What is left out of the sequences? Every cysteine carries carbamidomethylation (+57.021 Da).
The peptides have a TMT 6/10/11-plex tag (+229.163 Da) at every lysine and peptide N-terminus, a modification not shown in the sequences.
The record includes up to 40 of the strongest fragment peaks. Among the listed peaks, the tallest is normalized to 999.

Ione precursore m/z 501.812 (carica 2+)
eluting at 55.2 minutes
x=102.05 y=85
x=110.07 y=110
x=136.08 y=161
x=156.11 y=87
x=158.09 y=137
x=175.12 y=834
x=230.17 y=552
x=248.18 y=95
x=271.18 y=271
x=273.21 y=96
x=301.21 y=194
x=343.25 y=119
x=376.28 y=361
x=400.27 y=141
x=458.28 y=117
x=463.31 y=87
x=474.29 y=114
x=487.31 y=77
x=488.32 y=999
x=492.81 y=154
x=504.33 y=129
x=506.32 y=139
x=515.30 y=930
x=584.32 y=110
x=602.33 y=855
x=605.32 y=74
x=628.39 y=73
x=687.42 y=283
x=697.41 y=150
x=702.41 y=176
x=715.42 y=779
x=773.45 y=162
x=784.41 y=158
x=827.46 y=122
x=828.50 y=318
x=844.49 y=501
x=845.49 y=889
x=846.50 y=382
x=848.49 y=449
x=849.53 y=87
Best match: AVDSILR
How sure: 0.95
Not ruled out: none found
Modified residues: only the fixed ones; Elemental formula: C41[13C]4H80N11[15N]O13; Bonds covered: 6 of 6; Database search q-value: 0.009
Fragment annotation: y1-NH3 (158.09); y1 (175.12); whole tag (230.17); y2-NH3 (271.18); a1 (273.21); b1 (301.21); b2 (400.27); a3 (487.31); y4 (488.32); p-H2O++ (492.81); b3 (515.30); b4-H2O (584.32); b4 (602.33); a5 (687.42); b5-H2O (697.41); y6 (702.41); b5 (715.42); b6 (828.50)

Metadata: The sample was taken from Felis catus. Recorded for this sample: material: kidney cortex. Protease: trypsin. Instrument: Orbitrap Fusion Lumos.